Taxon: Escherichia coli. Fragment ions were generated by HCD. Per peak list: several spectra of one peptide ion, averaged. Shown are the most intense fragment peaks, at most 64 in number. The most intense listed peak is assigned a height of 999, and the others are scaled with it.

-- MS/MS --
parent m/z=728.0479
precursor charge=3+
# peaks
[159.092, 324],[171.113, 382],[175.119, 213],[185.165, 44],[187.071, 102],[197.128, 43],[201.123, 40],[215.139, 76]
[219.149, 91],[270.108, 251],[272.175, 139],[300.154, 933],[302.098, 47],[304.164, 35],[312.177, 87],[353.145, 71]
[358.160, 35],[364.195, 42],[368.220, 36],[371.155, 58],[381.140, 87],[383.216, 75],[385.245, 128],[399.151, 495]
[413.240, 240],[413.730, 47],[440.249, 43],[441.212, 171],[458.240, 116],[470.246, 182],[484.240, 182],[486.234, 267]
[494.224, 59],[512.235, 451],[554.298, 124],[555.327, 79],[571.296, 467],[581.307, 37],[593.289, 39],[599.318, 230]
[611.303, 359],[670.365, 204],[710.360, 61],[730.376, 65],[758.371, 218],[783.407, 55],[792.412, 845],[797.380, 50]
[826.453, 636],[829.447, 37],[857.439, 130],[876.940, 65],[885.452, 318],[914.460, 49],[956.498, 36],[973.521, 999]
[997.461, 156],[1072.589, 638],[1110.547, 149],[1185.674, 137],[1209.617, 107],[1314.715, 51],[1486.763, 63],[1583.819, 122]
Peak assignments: {"175.119": "y1 +R", "312.177": "y2 +H", "383.216": "y3 +A", "470.246": "y4 +S", "571.296": "y5 +T", "670.365": "y6 +V", "364.195": "y7++ +G", "826.453": "y8 +V", "413.730": "y8++", "973.521": "y9 +F", "1072.589": "y10 +V", "1185.674": "y11 +I", "1314.715": "y12 +E", "1486.763": "y14 +GD", "1583.819": "y15 +P", "792.412": "y15++", "885.452": "y16++ +W", "171.113": "b2 +IG", "300.154": "b3 +E", "413.240": "b4 +L", "599.318": "b5 +W", "997.461": "b9", "1110.547": "b10 +I", "1209.617": "b11 +V", "710.360": "y7-NH3", "956.498": "y9-NH3", "783.407": "y15-H2O++", "876.940": "y16-NH3++", "581.307": "b5-H2O", "385.245": "a4", "187.071": "int GE", "201.123": "int VT", "270.108": "int PGD", "302.098": "int GDE", "304.164": "int FVG", "358.160": "int DEI", "399.151": "int PGDE", "486.234": "int GELW", "512.235": "int PGDEI", "611.303": "int PGDEIV", "159.092": "imm W"}
Proposed sequence: IGELWPGDEIVFVGVTSAHR - secure
Chemical formula: C100H152N26O29 | Species: Escherichia coli | Residues whose order the peaks leave open: I1-G2, G7-D8